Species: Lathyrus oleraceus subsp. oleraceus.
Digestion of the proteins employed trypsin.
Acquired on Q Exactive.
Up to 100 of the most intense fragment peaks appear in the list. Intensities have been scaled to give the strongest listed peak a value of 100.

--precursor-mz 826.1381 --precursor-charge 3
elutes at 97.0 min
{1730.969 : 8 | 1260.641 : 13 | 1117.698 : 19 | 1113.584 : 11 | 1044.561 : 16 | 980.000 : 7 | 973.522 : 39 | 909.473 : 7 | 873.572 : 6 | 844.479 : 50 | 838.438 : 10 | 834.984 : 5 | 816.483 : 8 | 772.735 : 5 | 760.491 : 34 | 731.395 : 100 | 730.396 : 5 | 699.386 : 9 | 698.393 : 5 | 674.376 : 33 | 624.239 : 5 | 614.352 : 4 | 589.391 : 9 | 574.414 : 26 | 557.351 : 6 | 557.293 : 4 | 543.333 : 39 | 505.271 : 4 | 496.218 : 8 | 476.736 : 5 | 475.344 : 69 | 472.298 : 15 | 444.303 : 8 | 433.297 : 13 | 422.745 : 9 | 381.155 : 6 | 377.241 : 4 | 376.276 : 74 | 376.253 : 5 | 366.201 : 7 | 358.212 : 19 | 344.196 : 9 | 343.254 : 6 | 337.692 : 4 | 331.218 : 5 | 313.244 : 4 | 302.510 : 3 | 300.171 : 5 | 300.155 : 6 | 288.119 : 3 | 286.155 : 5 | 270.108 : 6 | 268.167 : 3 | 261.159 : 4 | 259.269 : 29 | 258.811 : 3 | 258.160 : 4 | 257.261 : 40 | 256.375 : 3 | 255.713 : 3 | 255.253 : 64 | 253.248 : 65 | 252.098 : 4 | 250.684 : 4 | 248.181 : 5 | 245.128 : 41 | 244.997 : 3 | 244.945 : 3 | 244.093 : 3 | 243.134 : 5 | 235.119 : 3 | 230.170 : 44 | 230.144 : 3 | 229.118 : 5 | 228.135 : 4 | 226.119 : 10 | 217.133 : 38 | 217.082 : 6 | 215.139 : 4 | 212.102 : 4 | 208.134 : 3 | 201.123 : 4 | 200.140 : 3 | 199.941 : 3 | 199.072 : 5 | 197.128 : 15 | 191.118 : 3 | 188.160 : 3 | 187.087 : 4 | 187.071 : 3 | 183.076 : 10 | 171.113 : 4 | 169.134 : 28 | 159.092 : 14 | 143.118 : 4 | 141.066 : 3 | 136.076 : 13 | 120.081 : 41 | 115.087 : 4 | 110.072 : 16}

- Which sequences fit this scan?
  1. [+229.1629]-EIAMGLEASEVPFIWVVK[+229.1629]	0.98

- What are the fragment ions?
  - y1, 376.276
- y2, 475.344
- y3, 574.414
- y4, 760.491
- y5, 873.572
- y7, 1117.698
- b2, 472.298
- b3, 543.333
- b4, 674.376
- b5, 731.395
- b6, 844.479
- b7, 973.522
- b8, 1044.561
- b10, 1260.641
- b9-H2O, 1113.584
- a1, 331.218
- a2, 444.303
- a6, 816.483
- internal GL-CO, 143.118
- internal VP-CO, 169.134
- internal GL, 171.113
- internal VP, 197.128
- internal SE-H2O, 199.072
- internal EV-CO, 201.123
- internal LE-CO, 215.139
- internal SE, 217.082
- internal PF-CO, 217.133
- internal EV, 229.118
- internal LE, 243.134
- internal PF, 245.128
- internal WV-CO, 258.160
- internal FI, 261.159
- internal EAS-H2O, 270.108
- internal WV, 286.155
- internal EAS, 288.119
- internal GLE, 300.155
- internal IW, 300.171
- internal VPF, 344.196
- internal PFI, 358.212
- imm. F, 120.081
- imm. W, 159.092
- cleaved tag, 230.170

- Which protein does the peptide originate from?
  Glycosyltransferase (KIW84_073258, A0A9D4ZWD0, Pisum sativum), residues 296 to 313.

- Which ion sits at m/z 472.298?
  What appears at m/z 472.298 is b2, namely the first 2 residues (EI), charge 1+.